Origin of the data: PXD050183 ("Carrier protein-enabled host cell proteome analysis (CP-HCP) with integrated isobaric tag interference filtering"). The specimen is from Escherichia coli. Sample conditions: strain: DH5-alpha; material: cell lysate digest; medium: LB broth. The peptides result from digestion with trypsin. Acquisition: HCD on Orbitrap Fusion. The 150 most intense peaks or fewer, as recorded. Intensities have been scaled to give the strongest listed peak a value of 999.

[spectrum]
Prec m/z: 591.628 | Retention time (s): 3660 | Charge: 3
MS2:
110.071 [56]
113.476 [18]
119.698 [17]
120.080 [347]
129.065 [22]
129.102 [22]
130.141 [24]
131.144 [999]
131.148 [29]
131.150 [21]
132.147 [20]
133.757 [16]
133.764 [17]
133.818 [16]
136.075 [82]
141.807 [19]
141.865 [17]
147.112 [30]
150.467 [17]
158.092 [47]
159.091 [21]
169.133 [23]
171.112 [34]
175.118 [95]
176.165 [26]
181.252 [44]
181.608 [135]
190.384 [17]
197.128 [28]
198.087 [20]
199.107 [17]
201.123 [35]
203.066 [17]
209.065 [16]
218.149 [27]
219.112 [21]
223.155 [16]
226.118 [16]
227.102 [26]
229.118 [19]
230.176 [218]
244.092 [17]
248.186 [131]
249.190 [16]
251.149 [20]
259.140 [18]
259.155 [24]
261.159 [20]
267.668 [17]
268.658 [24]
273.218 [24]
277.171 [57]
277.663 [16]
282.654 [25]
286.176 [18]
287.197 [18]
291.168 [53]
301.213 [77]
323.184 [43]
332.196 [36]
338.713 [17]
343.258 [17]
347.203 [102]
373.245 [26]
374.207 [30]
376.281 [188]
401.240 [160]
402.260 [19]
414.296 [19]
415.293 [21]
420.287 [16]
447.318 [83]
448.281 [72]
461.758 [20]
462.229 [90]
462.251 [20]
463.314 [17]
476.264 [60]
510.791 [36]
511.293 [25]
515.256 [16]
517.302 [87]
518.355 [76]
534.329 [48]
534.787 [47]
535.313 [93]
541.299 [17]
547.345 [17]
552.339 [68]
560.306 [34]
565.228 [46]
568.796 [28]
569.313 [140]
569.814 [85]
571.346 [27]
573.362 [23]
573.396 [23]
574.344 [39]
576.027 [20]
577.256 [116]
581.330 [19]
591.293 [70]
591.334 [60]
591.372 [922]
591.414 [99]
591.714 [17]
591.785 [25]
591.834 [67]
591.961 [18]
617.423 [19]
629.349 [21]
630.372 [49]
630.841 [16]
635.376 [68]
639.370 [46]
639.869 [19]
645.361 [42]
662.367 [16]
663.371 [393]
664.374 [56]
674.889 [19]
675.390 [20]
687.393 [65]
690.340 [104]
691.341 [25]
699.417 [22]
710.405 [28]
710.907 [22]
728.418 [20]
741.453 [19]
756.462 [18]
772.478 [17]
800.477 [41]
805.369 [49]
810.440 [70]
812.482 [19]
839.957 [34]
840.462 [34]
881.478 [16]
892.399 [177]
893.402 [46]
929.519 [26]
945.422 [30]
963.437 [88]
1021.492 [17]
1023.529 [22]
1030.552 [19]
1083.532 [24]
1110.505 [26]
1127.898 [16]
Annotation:
y(1)	175.118
y(3)	347.203
y(4)	462.229
y(5)	577.256
y(6)	690.340
y(7)	805.369
y(8)	892.399
y(9)	963.437
y(10)	1110.505
b(2)	448.281
b(3)	535.313
b(4)	663.371
b(5)	810.440
b(6)	881.478
b(8)	1083.532
y(1)-NH3	158.092
y(2)-NH3	259.140
y(9)-H2O	945.422
b(3)-H2O	517.302
b(4)-H2O	645.361
a(2)	420.287
imm. F	120.080
tag reporter	130.141
tag reporter	131.144
tag reporter	131.148
tag reporter	131.150
tag reporter 13C	132.147
b(4) 13C	664.374
y(6) 13C	691.341
y(8) 13C	893.402
Proposed peptide: (tmt)-AFSQFASDLDDATR
Probability correct: 99%
Mods: a TMT 6/10/11-plex tag on the N-terminus
Chemical formula: C74[13C]4H118N19[15N]O27
Matched intensity: 39%
Backbone bonds with an ion: 11 of 13
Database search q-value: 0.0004
From protein: ATP synthase subunit alpha (atpA, P0ABB2)
Position in protein: 405-418
Measured neutral mass: 1771.862 Da
Stretches of unproven order: A1-F2, A12-T13